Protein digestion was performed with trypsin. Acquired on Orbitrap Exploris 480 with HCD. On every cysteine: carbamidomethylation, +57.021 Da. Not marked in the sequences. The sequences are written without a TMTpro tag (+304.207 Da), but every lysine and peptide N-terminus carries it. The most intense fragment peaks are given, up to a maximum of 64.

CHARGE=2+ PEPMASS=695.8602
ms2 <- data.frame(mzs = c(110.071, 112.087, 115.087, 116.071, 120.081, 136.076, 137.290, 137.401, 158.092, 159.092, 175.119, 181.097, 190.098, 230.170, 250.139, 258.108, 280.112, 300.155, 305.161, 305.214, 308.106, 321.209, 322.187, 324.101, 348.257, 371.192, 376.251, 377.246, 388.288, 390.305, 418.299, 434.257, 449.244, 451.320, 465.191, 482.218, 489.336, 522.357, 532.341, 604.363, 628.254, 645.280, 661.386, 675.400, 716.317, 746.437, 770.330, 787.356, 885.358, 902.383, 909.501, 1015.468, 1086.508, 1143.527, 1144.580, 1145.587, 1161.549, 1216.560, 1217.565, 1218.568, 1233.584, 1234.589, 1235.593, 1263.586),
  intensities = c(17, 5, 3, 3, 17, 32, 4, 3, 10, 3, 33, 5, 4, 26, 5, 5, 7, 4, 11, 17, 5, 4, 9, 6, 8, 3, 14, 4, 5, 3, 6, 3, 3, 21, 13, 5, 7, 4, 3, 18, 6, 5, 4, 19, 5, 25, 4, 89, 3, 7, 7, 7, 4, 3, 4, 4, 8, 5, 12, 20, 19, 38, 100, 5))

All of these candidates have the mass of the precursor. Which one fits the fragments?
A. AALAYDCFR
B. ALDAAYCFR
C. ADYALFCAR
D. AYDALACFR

B
Compare the matched b and y ions: 6 for A, 14 for B, 3 for C and 6 for D.

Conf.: 0.99
Peak annotations: 112.09: imm R-NH3, 120.08: imm F, 136.08: imm Y, 158.09: y1-NH3, 175.12: y1, 258.11: DAA internal, 280.11: CF-CO internal, 300.16: LDA internal, 305.16: y2-NH3, 305.21: cleaved tag, 308.11: CF internal, 322.19: y2, 324.10: YC internal, 348.26: a1, 371.19: LDAA internal, 376.25: b1, 465.19: y3-NH3, 482.22: y3, 489.34: b2, 604.36: b3, 628.25: y4-NH3, 645.28: y4, 675.40: b4, 716.32: y5, 746.44: b5, 770.33: y6-NH3, 787.36: y6, 885.36: y7-NH3, 902.38: y7, 909.50: b6, 1015.47: y8